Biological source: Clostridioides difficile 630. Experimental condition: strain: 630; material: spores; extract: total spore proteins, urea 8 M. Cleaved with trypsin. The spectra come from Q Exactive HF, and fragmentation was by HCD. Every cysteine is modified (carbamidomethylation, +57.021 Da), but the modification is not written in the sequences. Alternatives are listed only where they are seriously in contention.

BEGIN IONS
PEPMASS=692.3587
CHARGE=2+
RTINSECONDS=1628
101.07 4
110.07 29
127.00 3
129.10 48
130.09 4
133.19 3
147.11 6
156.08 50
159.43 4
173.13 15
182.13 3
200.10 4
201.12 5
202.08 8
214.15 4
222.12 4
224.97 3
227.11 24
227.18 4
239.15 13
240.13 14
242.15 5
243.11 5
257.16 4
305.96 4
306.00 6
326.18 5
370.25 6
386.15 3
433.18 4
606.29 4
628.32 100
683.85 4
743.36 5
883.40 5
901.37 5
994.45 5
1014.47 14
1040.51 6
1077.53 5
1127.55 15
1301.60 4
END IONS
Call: KQIIENACTVAH [very strong, 99%]
PTMs: only the fixed ones; Elemental formula: C58H98N18O19S; Theoretical neutral mass: 1382.6976 Da; Explained intensity: 48%; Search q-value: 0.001; Precursor neutral mass: 1382.703 Da; Order taken from the database: K1-Q2, E5-T9
Labelled peaks:
Q immonium	101.07
H immonium	110.07
y1+	156.08
int. TV-CO	173.13
int. TV	201.12
int. QI-CO	214.15
y2+	227.11
int. II	227.18
b2-H2O+	239.15
b2-NH3+	240.13
int. QI	242.15
b2+	257.16
y3+	326.18
b3+	370.25
prec-NH3++	683.85
y8+	901.37
y9+	1014.47
b9-H2O+	1040.51
y10+	1127.55